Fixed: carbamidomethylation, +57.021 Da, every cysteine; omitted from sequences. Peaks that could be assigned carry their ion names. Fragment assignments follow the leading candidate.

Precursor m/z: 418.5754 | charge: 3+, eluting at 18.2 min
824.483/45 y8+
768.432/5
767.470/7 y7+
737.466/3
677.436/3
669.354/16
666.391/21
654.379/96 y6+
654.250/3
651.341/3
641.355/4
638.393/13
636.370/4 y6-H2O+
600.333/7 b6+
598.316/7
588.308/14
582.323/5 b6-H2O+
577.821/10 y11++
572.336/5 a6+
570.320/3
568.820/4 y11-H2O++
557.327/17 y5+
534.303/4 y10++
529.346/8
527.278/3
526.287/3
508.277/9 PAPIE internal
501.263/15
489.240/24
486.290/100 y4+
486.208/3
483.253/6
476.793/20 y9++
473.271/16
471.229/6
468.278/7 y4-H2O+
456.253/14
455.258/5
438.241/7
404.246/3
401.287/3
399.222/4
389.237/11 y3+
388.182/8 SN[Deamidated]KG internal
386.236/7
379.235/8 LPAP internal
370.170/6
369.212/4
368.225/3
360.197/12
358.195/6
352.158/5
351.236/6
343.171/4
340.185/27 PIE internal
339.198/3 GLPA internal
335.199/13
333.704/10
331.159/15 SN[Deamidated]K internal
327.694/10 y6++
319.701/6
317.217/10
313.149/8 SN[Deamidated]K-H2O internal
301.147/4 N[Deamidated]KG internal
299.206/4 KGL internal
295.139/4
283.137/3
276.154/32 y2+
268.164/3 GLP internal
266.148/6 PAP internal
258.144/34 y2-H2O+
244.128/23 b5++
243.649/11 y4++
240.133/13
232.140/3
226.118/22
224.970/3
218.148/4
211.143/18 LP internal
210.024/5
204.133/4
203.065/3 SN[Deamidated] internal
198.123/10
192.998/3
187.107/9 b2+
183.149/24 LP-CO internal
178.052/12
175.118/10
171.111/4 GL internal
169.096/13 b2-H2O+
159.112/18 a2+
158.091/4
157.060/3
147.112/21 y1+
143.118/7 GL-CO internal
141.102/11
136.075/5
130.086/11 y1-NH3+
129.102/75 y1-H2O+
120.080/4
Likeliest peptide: VSN[Deamidated]KGLPAPIEK 98%
PTMs: deamidation on N3
Elemental formula: C56H96N14O18
Theoretical neutral mass: 1252.7027 Da
Precursor mass error: +1.3 ppm
Explained intensity: 63%
Backbone bonds with an ion: 11 of 11
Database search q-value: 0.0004
Protein: Immunoglobulin heavy constant gamma 2 (IGHG2, P01859)
Location: 202-213
Neutral mass: 1252.704 Da
Residues the ladder does not order: none

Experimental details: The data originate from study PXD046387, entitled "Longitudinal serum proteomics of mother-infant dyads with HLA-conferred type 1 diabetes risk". In terms of species, the sample is from Homo sapiens. Recorded for this sample: material: serum; clinical group: HLA-conferred type 1 diabetes risk; time: time of delivery. Digestion protease: trypsin. Which instrument and fragmentation? Q Exactive HF and HCD.